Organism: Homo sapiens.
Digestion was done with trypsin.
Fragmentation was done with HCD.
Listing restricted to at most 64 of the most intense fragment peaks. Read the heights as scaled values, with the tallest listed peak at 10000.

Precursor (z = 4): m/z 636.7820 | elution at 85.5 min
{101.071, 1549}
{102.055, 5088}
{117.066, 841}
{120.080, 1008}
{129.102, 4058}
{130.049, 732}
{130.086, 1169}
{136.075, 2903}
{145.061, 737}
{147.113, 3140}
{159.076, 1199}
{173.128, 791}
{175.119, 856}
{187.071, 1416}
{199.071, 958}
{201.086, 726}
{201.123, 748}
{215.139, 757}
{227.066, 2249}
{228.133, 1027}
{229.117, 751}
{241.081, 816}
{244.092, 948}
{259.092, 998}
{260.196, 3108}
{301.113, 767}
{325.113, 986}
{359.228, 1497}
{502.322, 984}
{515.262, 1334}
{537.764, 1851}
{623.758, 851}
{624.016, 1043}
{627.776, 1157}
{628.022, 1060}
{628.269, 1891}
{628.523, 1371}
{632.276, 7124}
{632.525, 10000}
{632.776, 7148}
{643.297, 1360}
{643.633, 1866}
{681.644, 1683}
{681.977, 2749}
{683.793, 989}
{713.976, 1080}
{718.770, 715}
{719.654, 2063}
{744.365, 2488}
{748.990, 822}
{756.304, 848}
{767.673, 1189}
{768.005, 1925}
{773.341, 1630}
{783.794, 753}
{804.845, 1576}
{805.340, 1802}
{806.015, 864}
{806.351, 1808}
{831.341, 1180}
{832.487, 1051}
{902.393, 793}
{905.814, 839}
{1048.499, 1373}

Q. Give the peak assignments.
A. 101.071 is a1 | 102.055 is Imm-E | 117.066 is internal GS-CO | 129.102 is y1-H2O | 130.086 is y1-NH3 | 136.075 is Imm-Y | 145.061 is internal GS | 147.113 is y1 | 227.066 is b2-NH3 | 241.081 is internal EE-H2O | 244.092 is b2 | 259.092 is internal EE | 260.196 is y2 | 301.113 is b3 | 359.228 is y6(2+) | 502.322 is y4 | 632.276 is precursor-H2O(4+) | 632.525 is precursor-NH3(4+) | 632.776 is precursor-NH3(4+)+i | 643.297 is y16(3+) | 643.633 is y16(3+)+i | 681.644 is y17(3+) | 681.977 is y17(3+)+i | 718.770 is b13-H2O(2+) | 719.654 is y18(3+) | 767.673 is y20(3+) | 768.005 is y20(3+)+i | 806.015 is y21(3+) | 806.351 is y21(3+)+i | 905.814 is b16-NH3(2+)

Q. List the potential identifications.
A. QN(+0.98)GSNDSDRYSDNEEDSKIELK
Chance of being right: 90%
Not ruled out: Q(+0.98)NGSNDSDRYSDNEEDSKIELK, 5%

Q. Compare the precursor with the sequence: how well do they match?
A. theoretical_mz=636.7797; error=+3.7 ppm.